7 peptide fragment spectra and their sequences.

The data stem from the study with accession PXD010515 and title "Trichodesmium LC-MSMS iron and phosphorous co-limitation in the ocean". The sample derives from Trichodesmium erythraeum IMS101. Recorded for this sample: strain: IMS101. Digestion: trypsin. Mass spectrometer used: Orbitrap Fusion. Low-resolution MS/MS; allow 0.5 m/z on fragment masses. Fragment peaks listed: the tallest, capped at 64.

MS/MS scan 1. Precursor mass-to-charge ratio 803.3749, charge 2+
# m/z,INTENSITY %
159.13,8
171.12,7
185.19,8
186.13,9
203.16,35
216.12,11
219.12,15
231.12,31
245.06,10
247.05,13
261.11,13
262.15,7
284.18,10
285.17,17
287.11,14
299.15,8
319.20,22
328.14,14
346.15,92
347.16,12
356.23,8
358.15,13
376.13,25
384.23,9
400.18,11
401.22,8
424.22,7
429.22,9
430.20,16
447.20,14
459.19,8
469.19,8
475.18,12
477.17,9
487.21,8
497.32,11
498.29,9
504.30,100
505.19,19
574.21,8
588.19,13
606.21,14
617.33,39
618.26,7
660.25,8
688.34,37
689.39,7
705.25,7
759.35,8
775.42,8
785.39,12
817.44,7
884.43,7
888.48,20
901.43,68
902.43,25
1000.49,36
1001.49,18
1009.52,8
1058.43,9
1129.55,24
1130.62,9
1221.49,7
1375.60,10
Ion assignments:
ion	m/z
y2+ +DK	262.15
y3+ +G	319.20
y4+ +Q	447.20
y5+ +G	504.30
y6+ +I	617.33
y7+ +A	688.34
y9+ +VN	901.43
y10+ +V	1000.49
y11+ +E	1129.55
y13+ +DM	1375.60
b2+ +TE	231.12
b3+ +D	346.15
b4+ +M	477.17
b5+ +E	606.21
b6+ +V	705.25
y2-NH3+	245.06
y4-H2O+	429.22
y4-NH3+	430.20
y5-NH3+	487.21
y8-NH3+	785.39
y9-NH3+	884.43
b3-H2O+	328.14
b4-H2O+	459.19
b5-H2O+	588.19
a2+	203.16
y5+ isotope	505.19
y6+ isotope	618.26
y7+ isotope	689.39
y9+ isotope	902.43
y10+ isotope	1001.49
y11+ isotope	1130.62
Top candidate: TEDMEVVNAIGQGDK (prob. 99%)

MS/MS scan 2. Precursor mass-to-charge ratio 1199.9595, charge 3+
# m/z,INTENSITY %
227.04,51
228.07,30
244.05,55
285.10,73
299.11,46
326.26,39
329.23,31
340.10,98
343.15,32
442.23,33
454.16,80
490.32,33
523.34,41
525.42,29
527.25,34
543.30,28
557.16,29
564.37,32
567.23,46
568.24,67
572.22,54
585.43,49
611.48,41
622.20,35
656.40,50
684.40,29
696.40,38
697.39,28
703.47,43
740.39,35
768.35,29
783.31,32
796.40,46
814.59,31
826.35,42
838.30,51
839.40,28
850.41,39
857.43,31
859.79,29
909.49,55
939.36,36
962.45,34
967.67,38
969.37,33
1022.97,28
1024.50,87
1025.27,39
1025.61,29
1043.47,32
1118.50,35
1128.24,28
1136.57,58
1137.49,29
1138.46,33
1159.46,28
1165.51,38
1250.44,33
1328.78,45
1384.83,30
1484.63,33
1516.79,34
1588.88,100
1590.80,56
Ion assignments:
ion	m/z
y6+	696.40
y8+ +AA	838.30
y9+ +A	909.49
y11+ +IN	1136.57
y15+	1588.88
b2+ +EN	244.05
b5+ +LDL	585.43
b6+ +A	656.40
b10+	1043.47
b14+	1484.63
b21++	1118.50
a3+	329.23
a5+	557.16
y8+ isotope	839.40
y11+ isotope	1137.49
Top candidate: ENLDLADSNAISQLIGQVQPELIINAAAYTAVDK (prob. 90%)

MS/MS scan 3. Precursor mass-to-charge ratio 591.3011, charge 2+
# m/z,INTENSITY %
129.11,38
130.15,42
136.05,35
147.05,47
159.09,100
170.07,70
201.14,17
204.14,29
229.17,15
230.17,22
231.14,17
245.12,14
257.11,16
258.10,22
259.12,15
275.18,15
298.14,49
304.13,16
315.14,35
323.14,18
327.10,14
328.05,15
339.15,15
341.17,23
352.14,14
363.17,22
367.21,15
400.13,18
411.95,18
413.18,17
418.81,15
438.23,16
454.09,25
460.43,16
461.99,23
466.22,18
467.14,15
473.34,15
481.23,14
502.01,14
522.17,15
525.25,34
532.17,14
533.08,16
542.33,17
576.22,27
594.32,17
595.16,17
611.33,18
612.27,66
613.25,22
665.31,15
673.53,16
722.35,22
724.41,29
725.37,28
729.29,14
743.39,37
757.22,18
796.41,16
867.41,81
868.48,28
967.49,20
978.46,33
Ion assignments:
ion	m/z
y1+ +K	147.05
y2+ +Q	275.18
y3+ +Y	438.23
y4+ +S	525.25
y5+ +S	612.27
y6+ +I	725.37
y6++	363.17
y7+ +A	796.41
y8+ +A	867.41
b2+ +WQ	315.14
y1-H2O+	129.11
y2-H2O+	257.11
y2-NH3+	258.10
y9-NH3+	978.46
b2-NH3+	298.14
a5+	542.33
imm Y	136.05
y5+ isotope	613.25
y8+ isotope	868.48
Top candidate: WQAAISSYQK (prob. 99%)

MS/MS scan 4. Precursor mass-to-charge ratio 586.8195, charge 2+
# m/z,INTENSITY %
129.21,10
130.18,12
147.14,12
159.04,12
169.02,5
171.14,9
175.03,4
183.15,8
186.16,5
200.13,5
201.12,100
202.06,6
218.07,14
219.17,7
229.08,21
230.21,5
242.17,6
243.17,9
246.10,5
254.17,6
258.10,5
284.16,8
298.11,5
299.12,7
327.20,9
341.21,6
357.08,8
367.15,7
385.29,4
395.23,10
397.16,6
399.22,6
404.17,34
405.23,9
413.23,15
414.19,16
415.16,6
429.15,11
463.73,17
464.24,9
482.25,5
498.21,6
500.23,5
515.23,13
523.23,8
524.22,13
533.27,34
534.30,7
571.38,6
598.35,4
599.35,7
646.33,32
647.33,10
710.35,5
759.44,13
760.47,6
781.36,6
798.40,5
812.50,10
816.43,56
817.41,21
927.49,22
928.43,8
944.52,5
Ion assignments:
ion	m/z
y1+ +K	147.14
y2+ +A	218.07
y3+ +W	404.17
y4+ +E	533.27
y5+ +I	646.33
y6+ +I	759.44
y7+ +G	816.43
y8+ +Q	944.52
b2+ +DL	229.08
b3+ +Q	357.08
b4+ +G	414.19
y2-H2O+	200.13
y4-H2O+	515.23
y7-H2O+	798.40
y8-H2O++	463.73
b4-NH3+	397.16
a2+	201.12
y8-NH3+ or a8+	927.49
imm W	159.04
y3+ isotope	405.23
b4+ isotope	415.16
y4+ isotope	534.30
y5+ isotope	647.33
y6+ isotope	760.47
y7+ isotope	817.41
Top candidate: DLQGIIEWAK (prob. 99%)

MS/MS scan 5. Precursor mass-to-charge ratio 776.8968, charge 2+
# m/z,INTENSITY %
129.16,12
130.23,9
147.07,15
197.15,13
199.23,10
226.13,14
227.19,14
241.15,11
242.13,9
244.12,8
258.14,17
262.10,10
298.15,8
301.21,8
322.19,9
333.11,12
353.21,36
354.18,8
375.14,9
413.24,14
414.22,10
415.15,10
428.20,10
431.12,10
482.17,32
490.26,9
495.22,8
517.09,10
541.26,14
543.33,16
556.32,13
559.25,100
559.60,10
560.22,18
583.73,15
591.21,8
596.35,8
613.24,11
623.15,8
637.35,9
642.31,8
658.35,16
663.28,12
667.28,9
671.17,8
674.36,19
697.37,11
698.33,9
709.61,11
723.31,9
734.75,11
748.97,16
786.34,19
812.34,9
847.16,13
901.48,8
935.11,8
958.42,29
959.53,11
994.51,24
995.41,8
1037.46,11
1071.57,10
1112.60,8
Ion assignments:
ion	m/z
y1+ +K	147.07
y2+ +D	262.10
y3+ +A	333.11
y5+ +PE	559.25
y6+ +V	658.35
y7+ +K	786.34
y8+ +D	901.48
y9+ +G	958.42
y10+ +L	1071.57
b3+ +[-17.0265]-QIQ	353.21
b4+ +E	482.17
b9+	994.51
y1-H2O+	129.16
y2-H2O+	244.12
y5-H2O+	541.26
a2+	197.15
b3+ isotope	354.18
y9+ isotope	959.53
b9+ isotope	995.41
Top candidate: [-17.0265]-QIQELGDKVPEADK (prob. 99%)

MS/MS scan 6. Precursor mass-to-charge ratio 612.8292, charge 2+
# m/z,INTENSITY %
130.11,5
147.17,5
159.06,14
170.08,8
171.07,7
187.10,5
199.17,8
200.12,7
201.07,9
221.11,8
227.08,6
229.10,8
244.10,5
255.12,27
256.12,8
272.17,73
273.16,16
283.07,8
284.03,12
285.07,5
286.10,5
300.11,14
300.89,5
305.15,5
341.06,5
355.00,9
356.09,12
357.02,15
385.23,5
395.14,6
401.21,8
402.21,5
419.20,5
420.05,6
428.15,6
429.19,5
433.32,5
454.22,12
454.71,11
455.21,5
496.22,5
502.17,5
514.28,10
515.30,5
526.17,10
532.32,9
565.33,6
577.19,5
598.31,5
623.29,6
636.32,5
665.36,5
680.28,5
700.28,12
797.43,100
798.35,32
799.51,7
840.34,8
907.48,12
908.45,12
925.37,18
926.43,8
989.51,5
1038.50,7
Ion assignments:
ion	m/z
y3+ +EPR	401.21
y4+ +L	514.28
y5+ +W	700.28
y6+ +P	797.43
y7+ +Q	925.37
y8+ +I	1038.50
b2+ +WI	300.11
b3+ +Q	428.15
y2-NH3+	255.12
y4-H2O+	496.22
y7-H2O+	907.48
y7-H2O++	454.22
y2+ or a2+	272.17
y4+ isotope	515.30
y6+ isotope	798.35
y7+ isotope	926.43
Top candidate: WIQPWLEPR (prob. 99%)

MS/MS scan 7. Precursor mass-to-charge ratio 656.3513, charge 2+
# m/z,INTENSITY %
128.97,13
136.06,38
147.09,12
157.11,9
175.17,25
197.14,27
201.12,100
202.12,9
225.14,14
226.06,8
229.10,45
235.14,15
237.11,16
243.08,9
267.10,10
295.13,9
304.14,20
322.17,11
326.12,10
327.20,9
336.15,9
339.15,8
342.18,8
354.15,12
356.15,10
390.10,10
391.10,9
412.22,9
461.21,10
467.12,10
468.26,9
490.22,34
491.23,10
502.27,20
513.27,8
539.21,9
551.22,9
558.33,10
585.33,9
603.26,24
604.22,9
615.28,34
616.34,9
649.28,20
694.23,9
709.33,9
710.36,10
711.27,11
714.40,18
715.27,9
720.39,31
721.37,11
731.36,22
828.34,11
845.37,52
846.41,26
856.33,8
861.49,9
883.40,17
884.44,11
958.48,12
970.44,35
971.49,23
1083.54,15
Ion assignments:
ion	m/z
y1+ +K	147.09
y4+ +NQI	502.27
y5+ +F	649.28
y6+ +A	720.39
y7+ +Y	883.40
y8+ +S	970.44
y9+ +I	1083.54
b2+ +DI	229.10
b3+ +I	342.18
a2+	201.12
imm Y	136.06
y6+ isotope	721.37
y7+ isotope	884.44
y8+ isotope	971.49
Top candidate: DIISYAFNQIK (prob. 99%)